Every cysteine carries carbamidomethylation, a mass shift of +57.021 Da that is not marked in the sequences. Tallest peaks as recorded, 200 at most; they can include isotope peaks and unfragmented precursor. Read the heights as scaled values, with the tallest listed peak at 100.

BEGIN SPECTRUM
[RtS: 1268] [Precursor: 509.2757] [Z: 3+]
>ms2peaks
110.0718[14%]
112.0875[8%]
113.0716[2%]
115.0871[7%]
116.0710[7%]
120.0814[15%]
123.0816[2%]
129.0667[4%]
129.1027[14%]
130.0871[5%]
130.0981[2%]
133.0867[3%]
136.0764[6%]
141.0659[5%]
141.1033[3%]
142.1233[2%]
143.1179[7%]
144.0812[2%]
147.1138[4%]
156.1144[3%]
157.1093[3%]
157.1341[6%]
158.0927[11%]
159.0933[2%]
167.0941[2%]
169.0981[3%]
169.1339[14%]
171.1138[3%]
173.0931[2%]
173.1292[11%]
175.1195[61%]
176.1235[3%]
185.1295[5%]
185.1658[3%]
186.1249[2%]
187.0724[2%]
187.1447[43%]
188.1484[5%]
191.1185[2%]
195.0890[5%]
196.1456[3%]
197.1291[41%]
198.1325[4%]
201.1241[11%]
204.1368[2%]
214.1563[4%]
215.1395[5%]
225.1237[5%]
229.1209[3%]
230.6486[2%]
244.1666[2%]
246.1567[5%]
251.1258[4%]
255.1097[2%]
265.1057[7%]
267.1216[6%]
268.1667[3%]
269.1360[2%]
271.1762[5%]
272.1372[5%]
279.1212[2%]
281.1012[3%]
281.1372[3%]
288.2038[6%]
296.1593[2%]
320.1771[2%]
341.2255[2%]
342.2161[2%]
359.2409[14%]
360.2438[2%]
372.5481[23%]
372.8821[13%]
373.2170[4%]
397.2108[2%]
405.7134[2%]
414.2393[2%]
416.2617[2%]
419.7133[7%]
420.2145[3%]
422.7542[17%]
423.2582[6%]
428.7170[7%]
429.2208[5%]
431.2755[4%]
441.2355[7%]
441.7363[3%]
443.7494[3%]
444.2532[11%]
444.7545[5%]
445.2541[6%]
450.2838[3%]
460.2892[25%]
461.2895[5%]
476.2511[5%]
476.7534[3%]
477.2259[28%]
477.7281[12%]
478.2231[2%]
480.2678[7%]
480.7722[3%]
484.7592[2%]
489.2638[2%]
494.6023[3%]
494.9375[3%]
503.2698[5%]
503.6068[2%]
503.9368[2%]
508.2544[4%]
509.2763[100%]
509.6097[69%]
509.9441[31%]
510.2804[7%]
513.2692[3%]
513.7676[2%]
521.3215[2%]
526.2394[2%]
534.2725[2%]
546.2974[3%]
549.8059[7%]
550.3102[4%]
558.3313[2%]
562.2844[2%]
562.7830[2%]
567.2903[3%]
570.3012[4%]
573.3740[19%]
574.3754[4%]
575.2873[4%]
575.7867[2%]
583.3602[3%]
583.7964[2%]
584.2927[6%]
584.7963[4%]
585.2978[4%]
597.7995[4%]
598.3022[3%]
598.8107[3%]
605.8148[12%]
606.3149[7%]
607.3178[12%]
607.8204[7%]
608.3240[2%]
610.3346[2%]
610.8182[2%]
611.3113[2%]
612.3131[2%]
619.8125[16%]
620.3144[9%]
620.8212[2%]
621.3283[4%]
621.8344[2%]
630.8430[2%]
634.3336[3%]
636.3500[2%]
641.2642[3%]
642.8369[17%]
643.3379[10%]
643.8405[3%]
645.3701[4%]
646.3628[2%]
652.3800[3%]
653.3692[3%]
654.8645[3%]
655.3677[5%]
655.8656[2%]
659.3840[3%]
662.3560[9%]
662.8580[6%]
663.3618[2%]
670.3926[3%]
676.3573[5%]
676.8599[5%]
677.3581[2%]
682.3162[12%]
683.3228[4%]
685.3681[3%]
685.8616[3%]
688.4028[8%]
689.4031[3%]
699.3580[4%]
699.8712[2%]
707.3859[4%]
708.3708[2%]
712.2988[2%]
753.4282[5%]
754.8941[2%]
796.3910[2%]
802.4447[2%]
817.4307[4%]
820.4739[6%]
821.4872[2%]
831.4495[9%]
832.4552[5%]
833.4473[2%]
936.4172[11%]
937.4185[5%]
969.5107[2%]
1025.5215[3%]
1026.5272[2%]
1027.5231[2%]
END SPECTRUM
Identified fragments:
y1: 175.1195
y2: 288.2038
y3: 359.2409
y4: 460.2892
y4++: 230.6486
y5: 573.3740
y6: 688.4028
y7++: 422.7542
y8++: 480.2678
b2: 225.1237
b3: 296.1593
b5: 567.2903
b6: 682.3162
b7++: 419.7133
b8++: 477.2259
b10++: 584.2927
b11++: 619.8125
b12++: 676.3573
y1-H2O: 157.1093
y1-NH3: 158.0927
y2-NH3: 271.1762
y3-NH3: 342.2161
y6-H2O: 670.3926
y7-NH3++: 414.2393
y9-NH3++: 549.8059
y10-NH3++: 607.3178
y11-NH3++: 642.8369
b8-NH3: 936.4172
b10-H2O++: 575.2873
a2: 197.1291
a3: 268.1667
parent-H2O+++: 503.2698
parent+++: 509.2763
int LA-CO: 157.1341
int TA: 173.0931
int LA: 185.1295
int AD: 187.0724
int DL-CO: 201.1241
int DL: 229.1209
int DR: 272.1372
immonium R-NH3: 112.0875
y1 isotope: 176.1235
a2 isotope: 198.1325
y3 isotope: 360.2438
b7++ isotope: 420.2145
y7++ isotope: 423.2582
y4 isotope: 461.2895
b8++ isotope: 477.7281
y8++ isotope: 480.7722
parent-H2O+++ isotope: 503.6068
parent-H2O+++ 2nd isotope: 503.9368
parent+++ isotope: 509.6097
parent+++ 2nd isotope: 509.9441
parent+++ 3rd isotope: 510.2804
y9-NH3++ isotope: 550.3102
y5 isotope: 574.3754
b10-H2O++ isotope: 575.7867
b10++ isotope: 584.7963
b10++ 2nd isotope: 585.2978
y10-NH3++ isotope: 607.8204
y10-NH3++ 2nd isotope: 608.3240
b11++ isotope: 620.3144
b11++ 2nd isotope: 620.8212
y11-NH3++ isotope: 643.3379
y11-NH3++ 2nd isotope: 643.8405
b12++ isotope: 676.8599
b12++ 2nd isotope: 677.3581
b6 isotope: 683.3228
y6 isotope: 689.4031
b8-NH3 isotope: 937.4185
First choice: (pyro)-QLADRDRDLTALR - 0.99
Modifications: cyclisation to pyroglutamate on the N-terminus
Formula: C63H108N22O22
Calculated monoisotopic mass: 1524.8009 Da
Error: +2.9 ppm
Protein match: Putative Outer membrane protein, OmpA/MotB family (NITMOv2_0198, A0A0K2G6R5)
Protein positions: 88-100
Species: Nitrospira moscoviensis
Precursor neutral mass: 1524.805 Da
Probably mixed in: TIGLIGHWVDQKR (3+, m/z 508.29): b2 215.1395, y3 431.2755, y4 546.2974, y5 645.3701, y6 831.4495

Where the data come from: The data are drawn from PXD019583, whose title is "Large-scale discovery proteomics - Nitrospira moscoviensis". The material is from Nitrospira moscoviensis. Experimental condition: strain: M-1; genome: NZ_CP011801.1; material: cells; medium: NOB mineral salts medium with nitrite; setting: membrane bioreactor, steady state; extract: membrane protein fraction (DDM solubilised). Protease: trypsin. The measurements were made on Q Exactive.